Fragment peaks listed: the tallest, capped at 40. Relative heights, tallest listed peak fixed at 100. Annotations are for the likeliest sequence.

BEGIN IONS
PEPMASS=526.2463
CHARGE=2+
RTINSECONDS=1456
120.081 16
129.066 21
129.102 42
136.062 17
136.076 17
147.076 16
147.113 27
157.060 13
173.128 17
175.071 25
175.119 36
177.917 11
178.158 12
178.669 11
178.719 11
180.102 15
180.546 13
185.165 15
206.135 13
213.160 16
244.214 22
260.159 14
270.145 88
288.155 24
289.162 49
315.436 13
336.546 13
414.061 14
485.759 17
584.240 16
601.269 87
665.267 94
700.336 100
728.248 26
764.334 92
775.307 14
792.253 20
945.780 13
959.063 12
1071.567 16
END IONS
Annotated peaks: y1+ +R = 175.12 | y2+ +N = 289.16 | y5+ +NM[+15.9949]D = 665.27 | y6+ +V = 764.33 | b2+ +SS = 175.07 | b3+ +I = 288.16 | y5-CH4SO+ = 601.27 | y6-CH4SO+ = 700.34 | b2-H2O+ = 157.06 | b3-H2O+ = 270.15 | a2+ = 147.08 | a3+ = 260.16 | int. IV-CO = 185.17 | int. IV = 213.16
Candidate: SSIVNM[+15.9949]DNR
Estimated confidence: 99%
Modified residues: oxidation on M6
Chemical formula: C40H70N14O17S
Calculated mass: 1050.4764 Da
Precursor error: +1.6 ppm
Bonds covered: 5 of 8
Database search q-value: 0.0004
Neutral mass: 1050.478 Da

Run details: In terms of species, the sample is from Entamoeba histolytica HM-1:IMSS. Experimental condition: strain: HM-1:IMSS; material: trophozoites; genotype: HA-EhRacM overexpression; treatment: DSP crosslinking; medium: BIS medium; extract: anti-HA co-immunoprecipitation eluate. Digestion was done with trypsin. Source instrument: Orbitrap Fusion Lumos.